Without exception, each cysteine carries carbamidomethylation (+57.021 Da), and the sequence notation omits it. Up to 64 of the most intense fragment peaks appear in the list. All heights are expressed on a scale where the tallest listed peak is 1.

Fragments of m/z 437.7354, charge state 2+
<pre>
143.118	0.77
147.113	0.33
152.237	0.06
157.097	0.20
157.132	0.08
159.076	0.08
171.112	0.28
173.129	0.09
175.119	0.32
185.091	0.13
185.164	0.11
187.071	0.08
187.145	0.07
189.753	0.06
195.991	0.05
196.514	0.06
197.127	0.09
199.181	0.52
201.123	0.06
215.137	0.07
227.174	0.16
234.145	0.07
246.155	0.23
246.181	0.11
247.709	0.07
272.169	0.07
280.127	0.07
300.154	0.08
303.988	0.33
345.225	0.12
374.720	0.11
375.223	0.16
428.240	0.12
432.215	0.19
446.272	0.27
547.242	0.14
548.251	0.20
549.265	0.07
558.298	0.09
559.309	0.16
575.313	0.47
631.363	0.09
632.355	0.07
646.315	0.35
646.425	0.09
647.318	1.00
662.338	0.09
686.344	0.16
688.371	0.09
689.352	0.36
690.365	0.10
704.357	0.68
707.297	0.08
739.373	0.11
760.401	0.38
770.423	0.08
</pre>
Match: GLEETVAR
Confidence in the match: 99%
Mods: none
Chemical formula: C36H63N11O14
Precursor error: +0.7 ppm
Share of listed intensity explained: 32%
Bond coverage: 6 of 7
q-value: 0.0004
Taxon: Bos taurus
Measured neutral mass: 873.456 Da
Residues the ladder does not order: G1-L2
Assigned peaks: 143.118 (a2); 171.112 (b2); 175.119 (y1); 246.155 (y2); 300.154 (b3); 345.225 (y3); 446.272 (y4); 575.313 (y5); 686.344 (y6-18); 704.357 (y6)

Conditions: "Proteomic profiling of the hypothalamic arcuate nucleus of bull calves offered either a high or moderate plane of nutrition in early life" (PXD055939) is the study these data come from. The sample originates from Bos taurus. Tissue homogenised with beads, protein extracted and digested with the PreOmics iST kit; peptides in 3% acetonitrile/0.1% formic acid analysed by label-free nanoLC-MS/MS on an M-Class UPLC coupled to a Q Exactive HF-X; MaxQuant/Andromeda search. Sample details: material: hypothalamic arcuate nucleus. Digest: trypsin. The data were collected using HCD fragmentation.